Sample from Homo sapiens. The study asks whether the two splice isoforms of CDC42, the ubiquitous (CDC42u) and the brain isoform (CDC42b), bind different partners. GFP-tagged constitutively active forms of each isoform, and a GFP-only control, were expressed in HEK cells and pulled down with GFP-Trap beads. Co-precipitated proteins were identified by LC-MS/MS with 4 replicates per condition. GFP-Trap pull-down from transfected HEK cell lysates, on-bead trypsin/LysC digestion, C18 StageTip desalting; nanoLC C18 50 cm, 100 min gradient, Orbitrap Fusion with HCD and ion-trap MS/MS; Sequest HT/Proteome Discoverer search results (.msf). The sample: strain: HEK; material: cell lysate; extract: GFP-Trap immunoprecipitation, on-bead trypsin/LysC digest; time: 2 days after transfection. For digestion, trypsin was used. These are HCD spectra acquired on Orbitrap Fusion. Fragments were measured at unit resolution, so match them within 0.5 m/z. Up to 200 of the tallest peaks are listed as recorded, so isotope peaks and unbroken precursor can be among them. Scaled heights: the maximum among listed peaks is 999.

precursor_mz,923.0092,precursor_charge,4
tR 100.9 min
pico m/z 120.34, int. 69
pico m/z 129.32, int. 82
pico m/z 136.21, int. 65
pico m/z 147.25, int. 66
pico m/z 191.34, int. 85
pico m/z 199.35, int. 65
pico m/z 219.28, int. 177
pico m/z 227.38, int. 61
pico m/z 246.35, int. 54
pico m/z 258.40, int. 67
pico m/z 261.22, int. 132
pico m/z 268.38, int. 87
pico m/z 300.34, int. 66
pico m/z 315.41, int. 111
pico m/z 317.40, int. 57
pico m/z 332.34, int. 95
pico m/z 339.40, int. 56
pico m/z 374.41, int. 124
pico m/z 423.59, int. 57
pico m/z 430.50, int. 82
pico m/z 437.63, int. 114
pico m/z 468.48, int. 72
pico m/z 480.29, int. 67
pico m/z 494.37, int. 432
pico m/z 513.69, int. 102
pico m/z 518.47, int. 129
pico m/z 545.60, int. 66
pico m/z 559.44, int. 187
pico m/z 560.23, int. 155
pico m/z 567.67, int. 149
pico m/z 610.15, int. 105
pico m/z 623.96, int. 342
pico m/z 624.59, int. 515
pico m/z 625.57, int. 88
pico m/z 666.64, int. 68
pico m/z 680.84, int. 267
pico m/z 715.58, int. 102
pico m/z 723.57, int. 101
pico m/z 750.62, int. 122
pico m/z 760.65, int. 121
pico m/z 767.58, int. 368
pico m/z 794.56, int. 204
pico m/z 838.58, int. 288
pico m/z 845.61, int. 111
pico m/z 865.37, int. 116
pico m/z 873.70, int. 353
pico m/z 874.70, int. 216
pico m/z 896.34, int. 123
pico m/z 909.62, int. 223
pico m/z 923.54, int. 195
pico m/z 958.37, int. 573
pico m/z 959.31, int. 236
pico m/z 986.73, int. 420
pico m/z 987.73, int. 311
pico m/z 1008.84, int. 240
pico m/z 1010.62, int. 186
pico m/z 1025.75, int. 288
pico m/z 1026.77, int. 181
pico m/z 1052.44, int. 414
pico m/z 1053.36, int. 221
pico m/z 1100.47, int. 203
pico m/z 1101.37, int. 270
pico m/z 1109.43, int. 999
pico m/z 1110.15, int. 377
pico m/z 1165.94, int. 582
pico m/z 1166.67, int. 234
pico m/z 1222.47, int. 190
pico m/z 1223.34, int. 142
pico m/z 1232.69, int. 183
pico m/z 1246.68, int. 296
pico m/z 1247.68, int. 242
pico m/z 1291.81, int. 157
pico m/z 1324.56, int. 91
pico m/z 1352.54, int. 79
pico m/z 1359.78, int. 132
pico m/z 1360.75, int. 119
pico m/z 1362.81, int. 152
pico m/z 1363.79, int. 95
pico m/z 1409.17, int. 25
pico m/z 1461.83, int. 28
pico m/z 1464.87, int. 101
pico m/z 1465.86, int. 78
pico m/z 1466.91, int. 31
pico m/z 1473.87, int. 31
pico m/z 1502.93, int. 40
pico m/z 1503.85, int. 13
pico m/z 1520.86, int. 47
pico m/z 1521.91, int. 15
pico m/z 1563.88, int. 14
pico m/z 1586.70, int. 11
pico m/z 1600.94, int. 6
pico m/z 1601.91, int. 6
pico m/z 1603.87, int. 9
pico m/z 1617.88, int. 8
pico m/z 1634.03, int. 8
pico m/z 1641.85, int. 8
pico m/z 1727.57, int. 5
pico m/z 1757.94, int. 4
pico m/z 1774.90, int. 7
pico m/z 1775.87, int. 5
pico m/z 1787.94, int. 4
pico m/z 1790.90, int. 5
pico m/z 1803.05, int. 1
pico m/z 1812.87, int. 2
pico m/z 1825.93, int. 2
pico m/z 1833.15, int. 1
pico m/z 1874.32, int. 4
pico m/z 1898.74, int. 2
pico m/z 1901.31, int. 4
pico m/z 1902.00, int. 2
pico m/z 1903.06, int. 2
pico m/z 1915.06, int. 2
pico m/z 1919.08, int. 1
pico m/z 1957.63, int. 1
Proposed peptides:
1. VMRYPLLLMELLNSTPESHPDKVPLTNAVLAVK [almost certain, 99%]
Chemical formula: C167H278N42O47S2
Explained intensity: 50%
Bonds covered: 17 of 32
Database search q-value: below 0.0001
Source protein: Dynamin-binding protein (DNMBP, Q6XZF7)
Residues: 926-958
Order not fixed by the main ion series: V1-L6, E17-H19, P20-V23, P24-V29
Assigned peaks:
- 147.25: y(1)+ +K
- 246.35: y(2)+ +V
- 317.40: y(3)+ +A
- 430.50: y(4)+ +L
- 1025.75: y(10)+
- 513.69: y(10)++
- 1464.87: y(14)+
- 909.62: y(17)++ +ESH
- 958.37: y(18)++ +P
- 1008.84: y(19)++ +T
- 1052.44: y(20)++ +S
- 1109.43: y(21)++ +N
- 1165.94: y(22)++ +L
- 1222.47: y(23)++ +L
- 1352.54: y(25)++ +ME
- 1409.17: y(26)++ +L
- 760.65: b(6)+
- 873.70: b(7)+ +L
- 437.63: b(7)++
- 986.73: b(8)+ +L
- 559.44: b(9)++ +M
- 1246.68: b(10)+ +E
- 623.96: b(10)++
- 1359.78: b(11)+ +L
- 680.84: b(11)++
- 129.32: y(1)-H2O+
- 300.34: y(3)-NH3+
- 136.21: imm. Y
- 874.70: b(7)+ 13C
- 987.73: b(8)+ 13C
- 1026.77: y(10)+ 13C
- 1247.68: b(10)+ 13C
- 1360.75: b(11)+ 13C
- 1465.86: y(14)+ 13C